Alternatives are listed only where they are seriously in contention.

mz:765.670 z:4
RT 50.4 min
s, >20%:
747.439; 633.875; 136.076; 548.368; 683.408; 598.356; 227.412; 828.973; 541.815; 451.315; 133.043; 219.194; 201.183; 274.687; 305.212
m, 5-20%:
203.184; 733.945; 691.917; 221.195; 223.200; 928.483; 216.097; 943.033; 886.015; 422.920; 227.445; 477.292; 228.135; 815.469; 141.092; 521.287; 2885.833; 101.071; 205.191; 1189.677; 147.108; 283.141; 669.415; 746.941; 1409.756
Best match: [+304.2054]-TDK[+304.2054]ELAVQYLNTFYGC[+57.0215]PK[+304.2054] - 0.99
Mods: an iTRAQ 8-plex tag on the N-terminus, an iTRAQ 8-plex tag on K3, carbamidomethylation on C16 and an iTRAQ 8-plex tag on K18
Theoretical neutral mass: 3058.6566 Da
Explained intensity: 68%
Bonds covered: 11 of 17
Assignments: Imm-Q at 101.071; Imm-C(cam) at 133.043; Imm-Y at 136.076; int NT at 216.097; y2^2 at 274.687; tag ion at 305.212; y1 at 451.315; b3^2 at 477.292; b2 at 521.287; b4^2 at 541.815; y2 at 548.368; b5^2 at 598.356; b6^2 at 633.875; b7^2 at 683.408; b8^2 at 747.439; b9^2 at 828.973; y5 at 928.483

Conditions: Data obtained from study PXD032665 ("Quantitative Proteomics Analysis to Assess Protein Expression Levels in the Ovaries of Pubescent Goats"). The sample analysed here came from Capra hircus. Sample conditions: strain: Anhui white goat; material: ovary; itraq mix: prepubertal and pubertal ovaries. Proteins were proteolysed with trypsin. The data come from Q Exactive HF.